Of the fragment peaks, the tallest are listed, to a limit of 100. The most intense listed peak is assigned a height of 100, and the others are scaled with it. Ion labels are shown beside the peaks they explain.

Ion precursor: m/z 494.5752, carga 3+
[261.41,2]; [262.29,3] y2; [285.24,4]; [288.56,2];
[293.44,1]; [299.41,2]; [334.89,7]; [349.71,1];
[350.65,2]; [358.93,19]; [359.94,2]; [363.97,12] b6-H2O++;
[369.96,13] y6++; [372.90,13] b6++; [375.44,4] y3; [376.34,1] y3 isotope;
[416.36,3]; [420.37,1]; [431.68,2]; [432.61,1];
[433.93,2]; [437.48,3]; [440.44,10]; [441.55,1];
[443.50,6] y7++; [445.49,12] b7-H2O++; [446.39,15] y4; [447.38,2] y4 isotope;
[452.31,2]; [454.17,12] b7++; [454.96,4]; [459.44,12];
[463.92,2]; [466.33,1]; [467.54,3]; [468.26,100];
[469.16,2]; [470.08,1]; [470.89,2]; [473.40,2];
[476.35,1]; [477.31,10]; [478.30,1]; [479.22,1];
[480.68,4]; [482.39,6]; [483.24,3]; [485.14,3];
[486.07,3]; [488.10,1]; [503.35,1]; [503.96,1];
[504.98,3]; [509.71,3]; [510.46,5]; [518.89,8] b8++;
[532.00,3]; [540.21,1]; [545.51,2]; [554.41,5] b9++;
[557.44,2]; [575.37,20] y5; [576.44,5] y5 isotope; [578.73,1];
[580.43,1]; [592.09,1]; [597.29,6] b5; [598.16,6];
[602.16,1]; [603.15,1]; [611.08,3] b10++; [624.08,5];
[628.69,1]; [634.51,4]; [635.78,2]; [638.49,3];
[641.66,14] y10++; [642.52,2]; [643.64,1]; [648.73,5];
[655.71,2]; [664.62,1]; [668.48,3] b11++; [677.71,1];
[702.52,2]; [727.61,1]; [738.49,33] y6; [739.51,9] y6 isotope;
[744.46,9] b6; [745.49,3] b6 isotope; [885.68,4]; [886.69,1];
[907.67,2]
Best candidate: TVHQMFYEALDK (99%)
Modifications: none
Calculated mass: 1480.7021 Da
Error: +1.2 ppm
Intensity explained: 41%
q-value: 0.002
Protein match: Long-chain-fatty-acid--CoA ligase ACSBG1 (Acsbg1, Q99PU5)
Position in protein: 101-112
Species: Mus musculus
Neutral mass: 1480.704 Da
Stretches of unproven order: T1-V2, H3-M5

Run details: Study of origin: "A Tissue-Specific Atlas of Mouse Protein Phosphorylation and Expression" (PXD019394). Biological source: Mus musculus. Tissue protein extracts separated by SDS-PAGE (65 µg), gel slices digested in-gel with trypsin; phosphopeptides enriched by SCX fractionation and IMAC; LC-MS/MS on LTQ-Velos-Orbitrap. Conditions of this sample: run type: fraction series; material: brain; extract: whole proteome, in-gel tryptic digest; fraction: 6. Digestion enzyme: trypsin. Fragmentation: CID. Fragment tolerance: 0.5 m/z.